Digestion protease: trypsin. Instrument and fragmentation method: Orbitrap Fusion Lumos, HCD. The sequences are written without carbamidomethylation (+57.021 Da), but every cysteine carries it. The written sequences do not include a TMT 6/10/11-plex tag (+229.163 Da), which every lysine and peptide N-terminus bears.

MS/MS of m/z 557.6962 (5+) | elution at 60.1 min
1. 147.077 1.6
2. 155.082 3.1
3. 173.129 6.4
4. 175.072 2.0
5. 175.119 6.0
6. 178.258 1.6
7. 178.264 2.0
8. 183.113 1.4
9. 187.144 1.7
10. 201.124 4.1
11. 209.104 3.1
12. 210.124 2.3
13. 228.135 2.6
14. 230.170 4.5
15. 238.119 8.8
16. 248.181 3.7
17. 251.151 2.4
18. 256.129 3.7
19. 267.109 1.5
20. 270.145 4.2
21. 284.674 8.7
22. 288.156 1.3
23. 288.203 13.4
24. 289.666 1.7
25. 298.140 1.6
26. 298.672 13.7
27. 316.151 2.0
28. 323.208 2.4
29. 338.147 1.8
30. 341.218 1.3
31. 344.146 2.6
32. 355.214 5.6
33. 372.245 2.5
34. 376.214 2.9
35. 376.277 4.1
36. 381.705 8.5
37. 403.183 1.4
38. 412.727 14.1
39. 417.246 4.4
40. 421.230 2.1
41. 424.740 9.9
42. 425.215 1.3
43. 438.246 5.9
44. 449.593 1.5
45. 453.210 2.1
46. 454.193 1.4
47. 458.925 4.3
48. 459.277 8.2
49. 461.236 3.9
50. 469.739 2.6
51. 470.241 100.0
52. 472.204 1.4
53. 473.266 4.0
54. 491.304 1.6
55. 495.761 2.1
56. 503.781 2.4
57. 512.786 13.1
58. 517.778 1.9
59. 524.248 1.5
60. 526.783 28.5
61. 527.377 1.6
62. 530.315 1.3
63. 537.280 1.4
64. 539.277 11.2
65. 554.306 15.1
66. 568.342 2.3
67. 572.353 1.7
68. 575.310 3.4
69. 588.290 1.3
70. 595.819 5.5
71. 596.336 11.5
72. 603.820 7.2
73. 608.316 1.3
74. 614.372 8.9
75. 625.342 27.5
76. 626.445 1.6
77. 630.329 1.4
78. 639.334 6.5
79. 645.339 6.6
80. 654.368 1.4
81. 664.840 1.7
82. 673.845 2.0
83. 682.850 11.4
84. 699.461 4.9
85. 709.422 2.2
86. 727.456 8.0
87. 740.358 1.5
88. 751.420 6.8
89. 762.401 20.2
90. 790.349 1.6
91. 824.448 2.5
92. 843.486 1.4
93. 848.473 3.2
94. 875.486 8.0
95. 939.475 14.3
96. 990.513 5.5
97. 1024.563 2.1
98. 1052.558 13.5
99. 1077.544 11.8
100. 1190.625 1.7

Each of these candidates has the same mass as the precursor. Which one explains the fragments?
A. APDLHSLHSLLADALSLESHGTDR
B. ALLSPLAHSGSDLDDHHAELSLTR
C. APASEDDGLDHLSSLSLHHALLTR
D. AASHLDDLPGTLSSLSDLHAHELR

Option D.

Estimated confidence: 0.99
Labelled peaks: [(175.119, "y1"), (288.203, "y2"), (417.246, "y3"), (554.306, "y4"), (625.342, "y5"), (762.401, "y6"), (381.705, "y6^2"), (875.486, "y7"), (438.246, "y7^2"), (990.513, "y8"), (495.761, "y8^2"), (1077.544, "y9"), (539.277, "y9^2"), (1190.625, "y10"), (595.819, "y10^2"), (639.334, "y11^2"), (682.850, "y12^2"), (372.245, "b2"), (459.277, "b3"), (596.336, "b4"), (298.672, "b4^2"), (709.422, "b5"), (355.214, "b5^2"), (824.448, "b6"), (412.727, "b6^2"), (939.475, "b7"), (470.241, "b7^2"), (1052.558, "b8"), (526.783, "b8^2"), (575.310, "b9^2"), (603.820, "b10^2"), (537.280, "y4-NH3"), (608.316, "y5-NH3"), (630.329, "y11-H2O^2"), (673.845, "y12-H2O^2"), (289.666, "b4-H2O^2"), (461.236, "b7-H2O^2"), (517.778, "b8-H2O^2"), (645.339, "b11-H2O^2"), (568.342, "a4"), (1024.563, "a8"), (147.077, "internal SS-CO"), (155.082, "internal PG"), (173.129, "internal LS-CO"), (175.072, "internal SS"), (183.113, "internal LS-H2O"), (201.124, "internal LS"), (209.104, "internal HA"), (238.119, "internal PGT-H2O"), (251.151, "internal HL"), (256.129, "internal PGT"), (267.109, "internal HE"), (270.145, "internal LSS-H2O"), (288.156, "internal LSS"), (298.140, "internal LSD-H2O"), (316.151, "internal LSD"), (338.147, "internal AHE"), (344.146, "internal LDD"), (403.183, "internal SLSD"), (453.210, "internal SHLD"), (230.170, "cleaved tag")]